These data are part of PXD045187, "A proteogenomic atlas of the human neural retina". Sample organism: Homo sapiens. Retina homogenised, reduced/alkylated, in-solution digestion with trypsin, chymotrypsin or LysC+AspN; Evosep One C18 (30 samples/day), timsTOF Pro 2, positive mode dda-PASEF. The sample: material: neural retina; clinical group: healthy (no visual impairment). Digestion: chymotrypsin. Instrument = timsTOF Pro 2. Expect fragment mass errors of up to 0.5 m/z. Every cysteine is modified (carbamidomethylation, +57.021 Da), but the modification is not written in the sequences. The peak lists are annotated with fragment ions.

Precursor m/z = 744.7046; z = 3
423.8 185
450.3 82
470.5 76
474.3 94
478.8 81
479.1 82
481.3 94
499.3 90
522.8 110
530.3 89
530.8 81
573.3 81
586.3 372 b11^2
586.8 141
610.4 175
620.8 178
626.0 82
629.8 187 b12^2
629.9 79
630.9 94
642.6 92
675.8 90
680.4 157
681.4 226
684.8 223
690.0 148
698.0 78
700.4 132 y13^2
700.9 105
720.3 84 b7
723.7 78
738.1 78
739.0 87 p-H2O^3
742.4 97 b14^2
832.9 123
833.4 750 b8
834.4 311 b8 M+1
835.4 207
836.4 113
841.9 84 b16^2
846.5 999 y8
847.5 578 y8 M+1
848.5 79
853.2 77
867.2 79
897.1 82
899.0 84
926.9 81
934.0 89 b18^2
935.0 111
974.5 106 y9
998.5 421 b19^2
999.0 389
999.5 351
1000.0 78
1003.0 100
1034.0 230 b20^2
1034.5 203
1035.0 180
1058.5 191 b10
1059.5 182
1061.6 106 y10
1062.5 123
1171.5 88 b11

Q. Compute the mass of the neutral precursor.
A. In daltons, 2231.092, from (m/z − 1.00728) × 3.

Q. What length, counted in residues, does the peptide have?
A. Number of residues: 21.

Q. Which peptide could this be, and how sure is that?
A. KMADCGGLPQISQPAKLAEAF 0.99

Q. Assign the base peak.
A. Ion y8 is the peak at m/z 846.5: the last 8 residues (PAKLAEAF), charge 1+.

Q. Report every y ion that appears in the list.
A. y8, y9, y10 and y13.

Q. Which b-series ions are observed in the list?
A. b7, b8, b10, b11, b12, b14, b16, b18, b19 and b20.